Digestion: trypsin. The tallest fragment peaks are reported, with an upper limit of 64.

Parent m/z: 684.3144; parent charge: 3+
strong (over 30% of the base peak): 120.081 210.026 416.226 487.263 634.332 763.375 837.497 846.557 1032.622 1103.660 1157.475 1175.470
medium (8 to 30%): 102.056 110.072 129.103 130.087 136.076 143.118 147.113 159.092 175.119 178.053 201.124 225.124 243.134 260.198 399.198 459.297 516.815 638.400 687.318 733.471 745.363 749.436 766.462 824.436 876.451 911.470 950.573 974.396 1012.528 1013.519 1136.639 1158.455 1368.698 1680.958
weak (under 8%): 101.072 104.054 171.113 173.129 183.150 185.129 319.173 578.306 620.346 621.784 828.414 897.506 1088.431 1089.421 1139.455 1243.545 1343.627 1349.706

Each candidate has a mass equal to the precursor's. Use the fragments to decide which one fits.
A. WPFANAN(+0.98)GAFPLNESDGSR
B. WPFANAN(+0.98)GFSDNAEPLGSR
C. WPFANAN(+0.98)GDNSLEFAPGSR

Result: C, WPFANAN(+0.98)GDNSLEFAPGSR. Matched b and y ions: 3 for A, 3 for B and 11 for C.

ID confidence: 0.85
Runners-up: WPFAN(+0.98)ANGDNSLEFAPGSR - 0.05
Peak assignments (top candidate): 175.119 is y1, 319.173 is y3, 416.226 is y4, 487.263 is y5, 634.332 is y6, 763.375 is y7, 876.451 is y8, 687.318 is b6, 974.396 is b9, 1088.431 is b10, 1175.470 is b11, 399.198 is y4-NH3, 745.363 is y7-H2O, 1157.475 is b11-H2O, 1158.455 is b11-NH3, 173.129 is internal SL-CO, 201.124 is internal SL, 225.124 is internal LE-H2O, 243.134 is internal LE, 102.056 is immonium E, 120.081 is immonium F, 159.092 is immonium W